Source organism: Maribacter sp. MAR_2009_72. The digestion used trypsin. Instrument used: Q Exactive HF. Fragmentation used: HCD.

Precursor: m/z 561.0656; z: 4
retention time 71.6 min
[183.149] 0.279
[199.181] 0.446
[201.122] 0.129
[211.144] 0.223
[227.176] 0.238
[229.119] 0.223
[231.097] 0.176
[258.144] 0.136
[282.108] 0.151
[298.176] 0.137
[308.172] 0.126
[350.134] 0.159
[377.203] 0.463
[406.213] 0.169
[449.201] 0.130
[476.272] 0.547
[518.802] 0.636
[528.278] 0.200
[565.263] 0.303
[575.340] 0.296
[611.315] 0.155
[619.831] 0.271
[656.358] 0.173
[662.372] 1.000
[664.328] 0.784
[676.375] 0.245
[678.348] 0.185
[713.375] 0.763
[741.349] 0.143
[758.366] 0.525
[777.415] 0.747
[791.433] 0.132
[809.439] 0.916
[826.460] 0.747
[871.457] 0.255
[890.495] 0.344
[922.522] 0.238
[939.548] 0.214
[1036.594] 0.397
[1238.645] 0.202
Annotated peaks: 406.213 y3; 656.358 y5; 713.375 y6; 826.460 y7; 939.548 y8; 1036.594 y9; 518.802 y9++; 1238.645 y11; 619.831 y11++; 676.375 y12++; 565.263 b5; 664.328 b6; 777.415 b7; 890.495 b8; 258.144 y2-NH3; 809.439 y7-NH3; 922.522 y8-NH3; 611.315 y11-NH3++; 183.149 PI-CO internal; 199.181 LL-CO internal; 201.122 EV-CO internal; 211.144 PI internal; 227.176 LL internal; 229.119 EV internal; 298.176 SPI internal; 308.172 IGH internal; 350.134 GYE internal; 449.201 GYEV internal
Peptide candidates:
  SKGYEVLLLDSPIIGHLMQK (almost certain)
Error: +4.2 ppm
Explained intensity: 70%
Neutral mass: 2240.233 Da